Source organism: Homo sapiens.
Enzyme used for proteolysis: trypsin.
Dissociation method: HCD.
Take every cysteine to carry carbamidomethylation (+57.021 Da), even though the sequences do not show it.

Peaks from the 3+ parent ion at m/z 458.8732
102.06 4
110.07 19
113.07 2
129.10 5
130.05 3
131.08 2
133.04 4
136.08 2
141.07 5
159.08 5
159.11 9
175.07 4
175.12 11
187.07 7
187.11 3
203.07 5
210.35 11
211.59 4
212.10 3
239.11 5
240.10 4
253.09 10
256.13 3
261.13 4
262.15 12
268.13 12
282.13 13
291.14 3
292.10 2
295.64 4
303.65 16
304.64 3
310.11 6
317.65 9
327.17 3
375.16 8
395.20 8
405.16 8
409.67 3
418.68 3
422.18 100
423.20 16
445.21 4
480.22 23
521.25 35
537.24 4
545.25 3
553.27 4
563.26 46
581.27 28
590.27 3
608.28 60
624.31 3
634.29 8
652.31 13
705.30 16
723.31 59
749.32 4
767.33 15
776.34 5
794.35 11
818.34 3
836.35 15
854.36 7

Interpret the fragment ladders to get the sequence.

With m/z 458.8732 and charge 3+, the precursor has a neutral mass of 1373.598 Da.

From a start of water plus a proton (19.018), the y ions read from the C-terminal end:
y1 175.12: +156.10 = R
y2 262.15: +87.03 = S
y3 422.18: +160.03 = C(+57.02)
y4 521.25: +99.07 = V
y5 608.28: +87.03 = S
y6 723.31: +115.03 = D
y7 794.35: +71.04 = A
From the last y ion up to MH+: 580.26 = a stretch of undetermined residues

b series, N-terminal residue first, counted from a proton (1.007):
b2 253.09: +252.08 = possibly D + H
b3 310.11: +57.02 = G
b4 423.20: +113.09 = L/I
b5 480.22: +57.02 = G
b6 581.27: +101.05 = T
b7 652.31: +71.04 = A
b8 767.33: +115.02 = D
b9 854.36: +87.03 = S

So far the sequence reads <252.08>GLGTADSVCSR, with masses in place of the unread parts. I and L are not distinguished.

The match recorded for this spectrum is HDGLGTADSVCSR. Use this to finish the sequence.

HD weighs 252.086, for the gap of 252.08.
Its calculated mass is 1373.599 Da, and the precursor gives 1373.598.

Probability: 99%
Ions assigned:
422.18 y3
608.28 y5
723.31 y6
563.26 b6-H2O
521.25 y4
581.27 b6
480.22 b5
110.07 immonium H
705.30 y6-H2O
423.20 b4
767.33 b8
836.35 b9-H2O
652.31 b7
282.13 b6-H2O^2
262.15 y2
175.12 y1
794.35 y7
253.09 b2
159.11 internal SV-CO
317.65 b7-H2O^2
395.20 a4
405.16 y3-NH3
634.29 b7-H2O
375.16 b8-H2O^2
187.07 internal AD
854.36 b9
310.11 b3
141.07 internal GT-H2O
776.34 y7-H2O
203.07 internal DS
159.08 internal GT
133.04 immonium C(cam)
295.64 y5-H2O^2
211.59 y3^2
261.13 y4^2
175.07 internal DS-CO
749.32 b8-H2O
553.27 a6
187.11 internal SV
291.14 b6^2
418.68 b9-H2O^2
590.27 y5-H2O
212.10 b4^2
304.64 y5^2
624.31 a7
131.08 internal GT-CO
292.10 b3-H2O